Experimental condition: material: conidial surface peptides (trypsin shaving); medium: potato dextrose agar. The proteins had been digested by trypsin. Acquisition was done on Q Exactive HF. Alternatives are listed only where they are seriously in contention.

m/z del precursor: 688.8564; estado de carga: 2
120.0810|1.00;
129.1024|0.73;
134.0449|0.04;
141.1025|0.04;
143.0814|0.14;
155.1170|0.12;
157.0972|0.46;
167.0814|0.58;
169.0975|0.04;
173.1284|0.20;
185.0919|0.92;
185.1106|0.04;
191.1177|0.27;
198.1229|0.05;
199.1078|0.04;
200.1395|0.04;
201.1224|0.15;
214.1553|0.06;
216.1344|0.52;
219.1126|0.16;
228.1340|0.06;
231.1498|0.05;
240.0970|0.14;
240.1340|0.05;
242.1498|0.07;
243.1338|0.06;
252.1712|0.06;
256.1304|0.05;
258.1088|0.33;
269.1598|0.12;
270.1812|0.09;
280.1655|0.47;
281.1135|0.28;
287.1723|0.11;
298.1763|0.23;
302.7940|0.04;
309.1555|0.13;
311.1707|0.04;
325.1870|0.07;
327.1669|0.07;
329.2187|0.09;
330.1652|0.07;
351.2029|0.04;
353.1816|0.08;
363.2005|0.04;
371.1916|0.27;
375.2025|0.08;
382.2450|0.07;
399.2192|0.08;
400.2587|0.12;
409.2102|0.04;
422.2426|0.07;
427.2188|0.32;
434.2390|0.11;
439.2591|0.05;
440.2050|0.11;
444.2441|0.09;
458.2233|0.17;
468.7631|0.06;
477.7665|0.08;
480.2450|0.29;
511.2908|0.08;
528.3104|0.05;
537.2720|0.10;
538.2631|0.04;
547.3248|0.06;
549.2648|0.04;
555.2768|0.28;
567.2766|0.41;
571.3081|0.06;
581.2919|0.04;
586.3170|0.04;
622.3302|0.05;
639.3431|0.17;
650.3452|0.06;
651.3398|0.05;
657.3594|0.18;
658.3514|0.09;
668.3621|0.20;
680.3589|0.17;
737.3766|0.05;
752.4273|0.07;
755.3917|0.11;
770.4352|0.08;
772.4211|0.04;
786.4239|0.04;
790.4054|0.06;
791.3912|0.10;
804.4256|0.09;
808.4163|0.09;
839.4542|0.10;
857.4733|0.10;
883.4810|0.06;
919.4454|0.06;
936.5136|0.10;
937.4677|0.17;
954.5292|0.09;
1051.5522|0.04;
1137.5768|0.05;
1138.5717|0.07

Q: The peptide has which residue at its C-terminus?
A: Residue: aspartate (D).

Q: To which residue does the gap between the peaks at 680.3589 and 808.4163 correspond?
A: They sit 128.0574 apart, and that matches glutamine (Q) (residue mass 128.0586).

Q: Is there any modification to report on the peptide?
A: Negative.

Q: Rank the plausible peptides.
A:
- AAPSIEQISKAFD (confidence 99%)

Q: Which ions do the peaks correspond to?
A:
imm F: 120.0810
int. PSI-H2O: 280.1655
y5: 567.2766
int. PSIE: 427.2188
y4: 480.2450
int. PSIEQ: 555.2768
y2: 281.1135
int. IEQ: 371.1916
int. PSI: 298.1763
int. PSIEQI: 668.3621
int. SIEQ: 458.2233
y6: 680.3589
y8: 937.4677
b2: 143.0814
b4-H2O: 309.1555
int. SKA-H2O: 269.1598
int. SKA: 287.1723
int. SKAF: 434.2390
y7-NH3: 791.3912
y7: 808.4163
int. ISK: 329.2187
int. IEQ-H2O: 353.1816
int. SIE: 330.1652
y10 13C: 1138.5717
b4: 327.1669
b5-H2O: 422.2426
y8-H2O: 919.4454
y7-H2O: 790.4054
b12++: 622.3302
y10: 1137.5768
int. APS: 256.1304
b3: 240.1340
y1: 134.0449
y5-H2O: 549.2648